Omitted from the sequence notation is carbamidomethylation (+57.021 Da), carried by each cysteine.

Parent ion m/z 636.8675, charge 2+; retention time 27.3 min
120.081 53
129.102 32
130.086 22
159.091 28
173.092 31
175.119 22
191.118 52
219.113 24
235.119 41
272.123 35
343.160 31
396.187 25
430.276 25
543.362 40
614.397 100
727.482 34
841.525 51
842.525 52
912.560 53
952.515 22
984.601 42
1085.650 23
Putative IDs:
1) STTAANLALALAR 0.99
Theoretical neutral mass: 1271.7197 Da | Observed mass: 1271.720 Da
Fragment ions: 614.397 [y(6)] | 912.560 [y(9)] | 842.525 [y(8) iso1] | 841.525 [y(8)] | 543.362 [y(5)] | 272.123 [b(3)-H2O] | 727.482 [y(7)] | 343.160 [b(4)-H2O] | 173.092 [int(TA)] | 430.276 [y(4)] | 175.119 [y(1)]

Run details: The sample: material: biological traces on historical clothing; extract: SDS-PAGE single band, trypsin digest. enzyme=trypsin. Run on Orbitrap Astral.